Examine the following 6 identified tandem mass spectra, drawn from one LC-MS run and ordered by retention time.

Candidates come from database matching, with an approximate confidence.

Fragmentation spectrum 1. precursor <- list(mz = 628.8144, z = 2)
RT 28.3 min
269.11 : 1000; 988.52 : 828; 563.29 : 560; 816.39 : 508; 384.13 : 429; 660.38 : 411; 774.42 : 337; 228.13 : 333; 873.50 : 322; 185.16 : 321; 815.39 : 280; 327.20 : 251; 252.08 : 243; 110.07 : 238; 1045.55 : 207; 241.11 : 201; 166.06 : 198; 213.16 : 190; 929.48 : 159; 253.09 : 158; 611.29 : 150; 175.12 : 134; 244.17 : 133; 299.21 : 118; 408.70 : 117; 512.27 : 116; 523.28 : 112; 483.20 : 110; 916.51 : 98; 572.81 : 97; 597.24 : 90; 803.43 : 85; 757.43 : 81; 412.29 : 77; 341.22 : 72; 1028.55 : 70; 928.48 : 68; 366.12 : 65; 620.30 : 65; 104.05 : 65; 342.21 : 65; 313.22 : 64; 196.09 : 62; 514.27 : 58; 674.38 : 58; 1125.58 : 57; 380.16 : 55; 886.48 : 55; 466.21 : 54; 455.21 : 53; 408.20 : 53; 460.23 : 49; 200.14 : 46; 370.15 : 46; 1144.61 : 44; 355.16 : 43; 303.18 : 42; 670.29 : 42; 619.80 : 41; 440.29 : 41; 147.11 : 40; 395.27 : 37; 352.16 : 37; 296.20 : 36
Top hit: MHDVNPFLQR
Certainty: firm
Runners-up: -
Neutral mass: 1255.614 Da
Peak labels:
269.11 : 1000 [b2]; 988.52 : 828 [y8]; 563.29 : 560 [y9++]; 816.39 : 508 [n/a]; 384.13 : 429 [b3]; 660.38 : 411 [y5]; 774.42 : 337 [y6]; 228.13 : 333 [n/a]; 873.50 : 322 [y7]; 185.16 : 321 [n/a]; 815.39 : 280 [n/a]; 327.20 : 251 [n/a]; 252.08 : 243 [n/a]; 110.07 : 238 [imm(H)]; 1045.55 : 207 [n/a]; 241.11 : 201 [a2]; 166.06 : 198 [n/a]; 213.16 : 190 [n/a]; 929.48 : 159 [n/a]; 253.09 : 158 [internal HD]; 611.29 : 150 [n/a]; 175.12 : 134 [y1]; 244.17 : 133 [n/a]; 299.21 : 118 [n/a]; 408.70 : 117 [n/a]; 512.27 : 116 [n/a]; 523.28 : 112 [n/a]; 483.20 : 110 [b4]; 916.51 : 98 [n/a]; 572.81 : 97 [n/a]; 597.24 : 90 [b5]; 803.43 : 85 [n/a]; 757.43 : 81 [n/a]; 412.29 : 77 [n/a]; 341.22 : 72 [n/a]; 1028.55 : 70 [n/a]; 928.48 : 68 [n/a]; 366.12 : 65 [b3-H2O]; 620.30 : 65 [precursor-NH3++]; 104.05 : 65 [imm(M)]; 342.21 : 65 [n/a]; 313.22 : 64 [n/a]; 196.09 : 62 [n/a]; 514.27 : 58 [n/a]; 674.38 : 58 [n/a]; 1125.58 : 57 [y9]; 380.16 : 55 [n/a]; 886.48 : 55 [n/a]; 466.21 : 54 [internal HDVN]; 455.21 : 53 [a4]; 408.20 : 53 [n/a]; 460.23 : 49 [n/a]; 200.14 : 46 [n/a]; 370.15 : 46 [n/a]; 1144.61 : 44 [n/a]; 355.16 : 43 [n/a]; 303.18 : 42 [y2]; 670.29 : 42 [n/a]; 619.80 : 41 [precursor-H2O++]; 440.29 : 41 [n/a]; 147.11 : 40 [n/a]; 395.27 : 37 [n/a]; 352.16 : 37 [internal HDV]; 296.20 : 36 [n/a]
Likely co-fragmented peptide: GGIVLPEQAQDK (2+, m/z 627.84): y1 147.11, b3 228.13, b4 327.20, b5 440.29, y7 815.39, y8 928.48

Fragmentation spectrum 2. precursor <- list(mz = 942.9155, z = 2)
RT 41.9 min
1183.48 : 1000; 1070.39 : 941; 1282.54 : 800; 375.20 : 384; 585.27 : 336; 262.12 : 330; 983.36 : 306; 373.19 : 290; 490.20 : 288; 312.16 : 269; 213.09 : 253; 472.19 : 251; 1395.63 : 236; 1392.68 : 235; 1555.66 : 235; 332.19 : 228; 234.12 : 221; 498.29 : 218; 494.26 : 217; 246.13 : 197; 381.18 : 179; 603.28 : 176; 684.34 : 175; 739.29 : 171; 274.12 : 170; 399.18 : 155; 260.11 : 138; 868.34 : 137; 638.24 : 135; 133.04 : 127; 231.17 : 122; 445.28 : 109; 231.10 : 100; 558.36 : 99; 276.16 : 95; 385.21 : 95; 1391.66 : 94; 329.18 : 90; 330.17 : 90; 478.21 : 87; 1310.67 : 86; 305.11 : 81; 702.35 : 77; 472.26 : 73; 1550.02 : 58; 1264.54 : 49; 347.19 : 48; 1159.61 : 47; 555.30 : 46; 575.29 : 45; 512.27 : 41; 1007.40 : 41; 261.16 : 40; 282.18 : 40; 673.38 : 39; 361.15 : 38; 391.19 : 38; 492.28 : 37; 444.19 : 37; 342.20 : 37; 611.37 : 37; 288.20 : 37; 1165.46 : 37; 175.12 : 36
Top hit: ETVC(+57.02)IVLSDETC(+57.02)SDEK
Certainty: firm
Runners-up: -
Neutral mass: 1883.816 Da
Peak labels:
1183.48 : 1000 [y10]; 1070.39 : 941 [y9]; 1282.54 : 800 [y11]; 375.20 : 384 [n/a]; 585.27 : 336 [b5-H2O]; 262.12 : 330 [n/a]; 983.36 : 306 [y8]; 373.19 : 290 [internal VC(+57.02)I]; 490.20 : 288 [b4]; 312.16 : 269 [b3-H2O]; 213.09 : 253 [b2-H2O]; 472.19 : 251 [b4-H2O]; 1395.63 : 236 [y12]; 1392.68 : 235 [n/a]; 1555.66 : 235 [y13]; 332.19 : 228 [n/a]; 234.12 : 221 [n/a]; 498.29 : 218 [n/a]; 494.26 : 217 [n/a]; 246.13 : 197 [internal C(+57.02)I-CO]; 381.18 : 179 [n/a]; 603.28 : 176 [b5]; 684.34 : 175 [b6-H2O]; 739.29 : 171 [y6]; 274.12 : 170 [internal C(+57.02)I]; 399.18 : 155 [n/a]; 260.11 : 138 [internal VC(+57.02)]; 868.34 : 137 [y7]; 638.24 : 135 [y5]; 133.04 : 127 [imm(C(cam))]; 231.17 : 122 [n/a]; 445.28 : 109 [n/a]; 231.10 : 100 [b2]; 558.36 : 99 [n/a]; 276.16 : 95 [y2]; 385.21 : 95 [n/a]; 1391.66 : 94 [n/a]; 329.18 : 90 [n/a]; 330.17 : 90 [b3]; 478.21 : 87 [y4]; 1310.67 : 86 [n/a]; 305.11 : 81 [n/a]; 702.35 : 77 [b6]; 472.26 : 73 [internal VC(+57.02)IV]; 1550.02 : 58 [n/a]; 1264.54 : 49 [y11-H2O]; 347.19 : 48 [n/a]; 1159.61 : 47 [n/a]; 555.30 : 46 [n/a]; 575.29 : 45 [a5]; 512.27 : 41 [n/a]; 1007.40 : 41 [n/a]; 261.16 : 40 [n/a]; 282.18 : 40 [n/a]; 673.38 : 39 [n/a]; 361.15 : 38 [internal TVC(+57.02)]; 391.19 : 38 [y3]; 492.28 : 37 [n/a]; 444.19 : 37 [n/a]; 342.20 : 37 [n/a]; 611.37 : 37 [n/a]; 288.20 : 37 [n/a]; 1165.46 : 37 [y10-H2O]; 175.12 : 36 [n/a]

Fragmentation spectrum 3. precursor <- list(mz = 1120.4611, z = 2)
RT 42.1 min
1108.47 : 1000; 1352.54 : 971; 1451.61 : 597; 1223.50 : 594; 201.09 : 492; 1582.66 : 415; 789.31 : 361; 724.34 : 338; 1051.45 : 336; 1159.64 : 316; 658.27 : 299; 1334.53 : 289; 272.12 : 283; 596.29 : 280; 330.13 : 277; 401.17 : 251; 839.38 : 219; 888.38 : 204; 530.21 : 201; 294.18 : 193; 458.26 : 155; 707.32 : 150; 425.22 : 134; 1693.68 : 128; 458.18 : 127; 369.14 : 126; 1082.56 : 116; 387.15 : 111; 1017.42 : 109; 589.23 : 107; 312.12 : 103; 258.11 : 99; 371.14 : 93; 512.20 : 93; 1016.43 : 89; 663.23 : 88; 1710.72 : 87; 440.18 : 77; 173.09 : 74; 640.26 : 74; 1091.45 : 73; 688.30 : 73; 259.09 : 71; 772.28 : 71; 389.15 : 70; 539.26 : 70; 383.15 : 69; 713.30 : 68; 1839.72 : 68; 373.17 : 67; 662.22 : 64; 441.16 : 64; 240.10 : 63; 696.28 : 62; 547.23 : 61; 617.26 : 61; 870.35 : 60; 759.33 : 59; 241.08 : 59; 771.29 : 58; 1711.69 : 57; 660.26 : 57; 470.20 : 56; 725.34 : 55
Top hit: AEAEEQMVEDGPDDQGNMFK
Certainty: firm
Runners-up: -
Neutral mass: 2238.908 Da
Peak labels:
1108.47 : 1000 [y10]; 1352.54 : 971 [y12]; 1451.61 : 597 [y13]; 1223.50 : 594 [y11]; 201.09 : 492 [b2]; 1582.66 : 415 [y14]; 789.31 : 361 [b7]; 724.34 : 338 [y6]; 1051.45 : 336 [y9]; 1159.64 : 316 [n/a]; 658.27 : 299 [b6]; 1334.53 : 289 [y12-H2O]; 272.12 : 283 [b3]; 596.29 : 280 [y5]; 330.13 : 277 [internal EAE]; 401.17 : 251 [b4]; 839.38 : 219 [y7]; 888.38 : 204 [b8]; 530.21 : 201 [b5]; 294.18 : 193 [y2]; 458.26 : 155 [n/a]; 707.32 : 150 [y6-NH3]; 425.22 : 134 [y3]; 1693.68 : 128 [y15-NH3]; 458.18 : 127 [internal AEEQ]; 369.14 : 126 [internal EEQ-H2O]; 1082.56 : 116 [n/a]; 387.15 : 111 [internal EEQ]; 1017.42 : 109 [b9]; 589.23 : 107 [n/a]; 312.12 : 103 [internal EAE-H2O]; 258.11 : 99 [internal EQ]; 371.14 : 93 [internal EQM-H2O]; 512.20 : 93 [b5-H2O]; 1016.43 : 89 [n/a]; 663.23 : 88 [n/a]; 1710.72 : 87 [y15]; 440.18 : 77 [n/a]; 173.09 : 74 [a2]; 640.26 : 74 [b6-H2O]; 1091.45 : 73 [y10-NH3]; 688.30 : 73 [n/a]; 259.09 : 71 [internal EE]; 772.28 : 71 [b7-NH3]; 389.15 : 70 [internal EQM]; 539.26 : 70 [y4]; 383.15 : 69 [b4-H2O]; 713.30 : 68 [n/a]; 1839.72 : 68 [n/a]; 373.17 : 67 [a4]; 662.22 : 64 [n/a]; 441.16 : 64 [n/a]; 240.10 : 63 [internal EQ-H2O]; 696.28 : 62 [n/a]; 547.23 : 61 [n/a]; 617.26 : 61 [n/a]; 870.35 : 60 [n/a]; 759.33 : 59 [n/a]; 241.08 : 59 [internal EE-H2O]; 771.29 : 58 [n/a]; 1711.69 : 57 [n/a]; 660.26 : 57 [n/a]; 470.20 : 56 [n/a]; 725.34 : 55 [n/a]

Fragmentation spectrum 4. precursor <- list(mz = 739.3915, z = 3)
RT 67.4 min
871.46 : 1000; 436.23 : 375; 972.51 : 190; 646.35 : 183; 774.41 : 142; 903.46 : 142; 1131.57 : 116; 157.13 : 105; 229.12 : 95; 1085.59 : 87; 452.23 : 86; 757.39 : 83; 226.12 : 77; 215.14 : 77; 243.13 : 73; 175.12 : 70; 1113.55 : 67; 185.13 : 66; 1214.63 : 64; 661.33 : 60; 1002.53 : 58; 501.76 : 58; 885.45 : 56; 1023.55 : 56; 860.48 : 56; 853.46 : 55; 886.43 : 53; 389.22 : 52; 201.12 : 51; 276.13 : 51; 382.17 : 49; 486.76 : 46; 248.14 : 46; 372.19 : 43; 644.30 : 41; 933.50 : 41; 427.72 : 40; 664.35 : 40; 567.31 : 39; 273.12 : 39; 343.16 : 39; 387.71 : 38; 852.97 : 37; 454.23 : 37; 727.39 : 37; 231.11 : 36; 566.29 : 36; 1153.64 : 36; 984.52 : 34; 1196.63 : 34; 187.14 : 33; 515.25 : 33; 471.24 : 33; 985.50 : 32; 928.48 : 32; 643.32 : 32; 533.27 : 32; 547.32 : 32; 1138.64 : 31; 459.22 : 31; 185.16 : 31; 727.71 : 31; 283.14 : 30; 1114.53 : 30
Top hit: QFLSGQLEVELTPQGTLAER
Certainty: firm
Runners-up: -
Neutral mass: 2215.153 Da
Peak labels:
871.46 : 1000 [y8]; 436.23 : 375 [y8++]; 972.51 : 190 [y9]; 646.35 : 183 [y6]; 774.41 : 142 [b7]; 903.46 : 142 [b8]; 1131.57 : 116 [b10]; 157.13 : 105 [internal LA-CO]; 229.12 : 95 [internal EV]; 1085.59 : 87 [y10]; 452.23 : 86 [n/a]; 757.39 : 83 [b7-NH3]; 226.12 : 77 [internal PQ]; 215.14 : 77 [internal LT]; 243.13 : 73 [internal LE]; 175.12 : 70 [y1]; 1113.55 : 67 [b10-H2O]; 185.13 : 66 [internal LA]; 1214.63 : 64 [y11]; 661.33 : 60 [b6]; 1002.53 : 58 [b9]; 501.76 : 58 [n/a]; 885.45 : 56 [b8-H2O]; 1023.55 : 56 [n/a]; 860.48 : 56 [n/a]; 853.46 : 55 [y8-H2O]; 886.43 : 53 [b8-NH3]; 389.22 : 52 [b3]; 201.12 : 51 [internal LS]; 276.13 : 51 [b2]; 382.17 : 49 [n/a]; 486.76 : 46 [y9++]; 248.14 : 46 [a2]; 372.19 : 43 [b3-NH3]; 644.30 : 41 [b6-NH3]; 933.50 : 41 [n/a]; 427.72 : 40 [y8-NH3++]; 664.35 : 40 [n/a]; 567.31 : 39 [n/a]; 273.12 : 39 [internal SGQ]; 343.16 : 39 [n/a]; 387.71 : 38 [y7++]; 852.97 : 37 [n/a]; 454.23 : 37 [n/a]; 727.39 : 37 [n/a]; 231.11 : 36 [n/a]; 566.29 : 36 [n/a]; 1153.64 : 36 [n/a]; 984.52 : 34 [b9-H2O]; 1196.63 : 34 [y11-H2O]; 187.14 : 33 [internal LT-CO]; 515.25 : 33 [n/a]; 471.24 : 33 [internal LEVE]; 985.50 : 32 [b9-NH3]; 928.48 : 32 [n/a]; 643.32 : 32 [b6-H2O]; 533.27 : 32 [b5]; 547.32 : 32 [n/a]; 1138.64 : 31 [n/a]; 459.22 : 31 [b4-NH3]; 185.16 : 31 [n/a]; 727.71 : 31 [n/a]; 283.14 : 30 [internal PQG]; 1114.53 : 30 [b10-NH3]

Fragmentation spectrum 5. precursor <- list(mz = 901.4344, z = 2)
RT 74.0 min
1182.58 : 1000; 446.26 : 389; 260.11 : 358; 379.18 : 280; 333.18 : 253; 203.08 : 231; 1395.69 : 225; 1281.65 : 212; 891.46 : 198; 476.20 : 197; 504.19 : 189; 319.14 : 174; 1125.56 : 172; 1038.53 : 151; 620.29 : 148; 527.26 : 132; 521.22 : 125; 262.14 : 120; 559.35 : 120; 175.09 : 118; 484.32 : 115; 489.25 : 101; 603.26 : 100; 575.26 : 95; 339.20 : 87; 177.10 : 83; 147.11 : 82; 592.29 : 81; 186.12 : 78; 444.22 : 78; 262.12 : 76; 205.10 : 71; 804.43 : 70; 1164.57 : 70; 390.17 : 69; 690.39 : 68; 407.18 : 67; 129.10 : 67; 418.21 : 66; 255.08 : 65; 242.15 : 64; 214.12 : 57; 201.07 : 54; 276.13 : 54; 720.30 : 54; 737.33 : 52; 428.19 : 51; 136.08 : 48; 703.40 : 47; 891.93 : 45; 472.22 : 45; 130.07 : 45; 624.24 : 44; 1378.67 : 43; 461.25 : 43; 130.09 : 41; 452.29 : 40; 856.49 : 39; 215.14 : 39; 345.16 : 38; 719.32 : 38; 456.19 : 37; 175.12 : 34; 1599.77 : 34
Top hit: MAGFNVGSFSNMILADK
Certainty: firm
Runners-up: -
Neutral mass: 1800.854 Da
Peak labels:
1182.58 : 1000 [y11]; 446.26 : 389 [y4]; 260.11 : 358 [b3]; 379.18 : 280 [a4]; 333.18 : 253 [y3]; 203.08 : 231 [b2]; 1395.69 : 225 [y13]; 1281.65 : 212 [y12]; 891.46 : 198 [y8]; 476.20 : 197 [n/a]; 504.19 : 189 [b5-NH3]; 319.14 : 174 [internal GFN]; 1125.56 : 172 [y10]; 1038.53 : 151 [y9]; 620.29 : 148 [b6]; 527.26 : 132 [n/a]; 521.22 : 125 [b5]; 262.14 : 120 [y2]; 559.35 : 120 [y5]; 175.09 : 118 [a2]; 484.32 : 115 [n/a]; 489.25 : 101 [n/a]; 603.26 : 100 [b6-NH3]; 575.26 : 95 [n/a]; 339.20 : 87 [n/a]; 177.10 : 83 [internal GF-CO]; 147.11 : 82 [y1]; 592.29 : 81 [a6]; 186.12 : 78 [internal NV-CO]; 444.22 : 78 [n/a]; 262.12 : 76 [internal FN]; 205.10 : 71 [internal GF]; 804.43 : 70 [y7]; 1164.57 : 70 [y11-H2O]; 390.17 : 69 [n/a]; 690.39 : 68 [y6]; 407.18 : 67 [b4]; 129.10 : 67 [y1-H2O]; 418.21 : 66 [n/a]; 255.08 : 65 [n/a]; 242.15 : 64 [n/a]; 214.12 : 57 [internal NV]; 201.07 : 54 [n/a]; 276.13 : 54 [internal AGF]; 720.30 : 54 [n/a]; 737.33 : 52 [n/a]; 428.19 : 51 [n/a]; 136.08 : 48 [n/a]; 703.40 : 47 [n/a]; 891.93 : 45 [n/a]; 472.22 : 45 [n/a]; 130.07 : 45 [n/a]; 624.24 : 44 [n/a]; 1378.67 : 43 [y13-NH3]; 461.25 : 43 [n/a]; 130.09 : 41 [y1-NH3]; 452.29 : 40 [n/a]; 856.49 : 39 [n/a]; 215.14 : 39 [n/a]; 345.16 : 38 [n/a]; 719.32 : 38 [n/a]; 456.19 : 37 [n/a]; 175.12 : 34 [n/a]; 1599.77 : 34 [n/a]

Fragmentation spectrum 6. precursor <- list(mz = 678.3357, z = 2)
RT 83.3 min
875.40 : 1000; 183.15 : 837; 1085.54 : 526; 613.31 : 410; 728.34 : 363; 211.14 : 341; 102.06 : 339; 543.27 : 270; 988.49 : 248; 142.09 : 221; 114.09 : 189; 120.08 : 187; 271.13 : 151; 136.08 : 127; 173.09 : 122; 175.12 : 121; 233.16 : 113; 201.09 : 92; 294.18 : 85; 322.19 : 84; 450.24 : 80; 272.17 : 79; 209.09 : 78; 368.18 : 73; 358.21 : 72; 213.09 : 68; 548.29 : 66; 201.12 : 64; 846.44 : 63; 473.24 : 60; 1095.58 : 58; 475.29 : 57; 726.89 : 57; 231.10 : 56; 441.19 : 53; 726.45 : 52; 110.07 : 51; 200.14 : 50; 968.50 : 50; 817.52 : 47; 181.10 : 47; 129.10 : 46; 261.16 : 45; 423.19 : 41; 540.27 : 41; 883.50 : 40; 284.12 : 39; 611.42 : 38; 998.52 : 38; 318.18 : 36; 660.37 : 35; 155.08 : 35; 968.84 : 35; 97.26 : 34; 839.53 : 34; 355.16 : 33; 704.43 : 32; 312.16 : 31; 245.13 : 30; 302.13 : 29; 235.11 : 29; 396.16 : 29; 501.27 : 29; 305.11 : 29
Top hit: (+42.01)-VEPIFDYQFR
Certainty: firm
Runners-up: -
Neutral mass: 1354.657 Da
Peak labels:
875.40 : 1000 [y6]; 183.15 : 837 [internal PI-CO]; 1085.54 : 526 [y8]; 613.31 : 410 [y4]; 728.34 : 363 [y5]; 211.14 : 341 [internal PI]; 102.06 : 339 [imm(E)]; 543.27 : 270 [y8++]; 988.49 : 248 [y7]; 142.09 : 221 [b1]; 114.09 : 189 [a1]; 120.08 : 187 [imm(F)]; 271.13 : 151 [b2]; 136.08 : 127 [imm(Y)]; 173.09 : 122 [n/a]; 175.12 : 121 [y1]; 233.16 : 113 [internal IF-CO]; 201.09 : 92 [n/a]; 294.18 : 85 [n/a]; 322.19 : 84 [y2]; 450.24 : 80 [y3]; 272.17 : 79 [n/a]; 209.09 : 78 [n/a]; 368.18 : 73 [b3]; 358.21 : 72 [internal PIF]; 213.09 : 68 [n/a]; 548.29 : 66 [n/a]; 201.12 : 64 [n/a]; 846.44 : 63 [n/a]; 473.24 : 60 [internal PIFD]; 1095.58 : 58 [n/a]; 475.29 : 57 [n/a]; 726.89 : 57 [n/a]; 231.10 : 56 [n/a]; 441.19 : 53 [n/a]; 726.45 : 52 [n/a]; 110.07 : 51 [n/a]; 200.14 : 50 [n/a]; 968.50 : 50 [n/a]; 817.52 : 47 [n/a]; 181.10 : 47 [n/a]; 129.10 : 46 [n/a]; 261.16 : 45 [internal IF]; 423.19 : 41 [n/a]; 540.27 : 41 [n/a]; 883.50 : 40 [n/a]; 284.12 : 39 [n/a]; 611.42 : 38 [n/a]; 998.52 : 38 [n/a]; 318.18 : 36 [n/a]; 660.37 : 35 [n/a]; 155.08 : 35 [n/a]; 968.84 : 35 [n/a]; 97.26 : 34 [n/a]; 839.53 : 34 [n/a]; 355.16 : 33 [n/a]; 704.43 : 32 [n/a]; 312.16 : 31 [n/a]; 245.13 : 30 [n/a]; 302.13 : 29 [n/a]; 235.11 : 29 [n/a]; 396.16 : 29 [n/a]; 501.27 : 29 [n/a]; 305.11 : 29 [n/a]

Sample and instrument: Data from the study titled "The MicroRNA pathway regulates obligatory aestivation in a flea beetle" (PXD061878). The sample derives from Psylliodes chrysocephalus. Conditions of this sample: material: whole body, adult females (pool of 4). The protease used was trypsin. Fragmentation by HCD; spectra measured on Q Exactive.